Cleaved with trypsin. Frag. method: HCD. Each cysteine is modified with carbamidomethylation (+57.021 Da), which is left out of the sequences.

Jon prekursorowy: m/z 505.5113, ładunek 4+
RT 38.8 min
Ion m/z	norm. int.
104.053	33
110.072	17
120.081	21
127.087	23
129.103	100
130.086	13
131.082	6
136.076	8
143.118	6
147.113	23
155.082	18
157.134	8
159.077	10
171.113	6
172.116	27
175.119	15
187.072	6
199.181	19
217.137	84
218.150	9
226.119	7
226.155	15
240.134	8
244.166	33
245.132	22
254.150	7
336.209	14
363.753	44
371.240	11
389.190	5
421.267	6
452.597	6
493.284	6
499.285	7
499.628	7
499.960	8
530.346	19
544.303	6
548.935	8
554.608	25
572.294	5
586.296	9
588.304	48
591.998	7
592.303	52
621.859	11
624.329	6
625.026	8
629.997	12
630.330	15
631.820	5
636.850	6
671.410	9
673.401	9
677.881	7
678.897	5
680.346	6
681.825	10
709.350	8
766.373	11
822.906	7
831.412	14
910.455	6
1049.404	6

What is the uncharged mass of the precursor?
2018.016 Da, i.e. (m/z − 1.00728) × 4.

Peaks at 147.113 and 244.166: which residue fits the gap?
The match is proline (P): gap 97.053, residue mass 97.053.

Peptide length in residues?
17 residues in total.

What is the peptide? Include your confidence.
MLLGNKCDMDDKRVVPK
Confidence: 0.99

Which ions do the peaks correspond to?
147.113 y(1) +K, 244.166 y(2) +P, 363.753 y(6)^2, 421.267 y(7)^2 +D, 544.303 y(9)^2 +MD, 681.825 y(11)^2 +CD, 831.412 y(14)^2 +GNK, 554.608 y(14)^3, 592.303 y(15)^3 +L, 629.997 y(16)^3 +L, 245.132 b(2) +ML, 129.103 y(1)-H2O, 130.086 y(1)-NH3, 226.155 y(2)-H2O, 217.137 a(2), 104.053 M immonium, 630.330 y(16)^3 iso1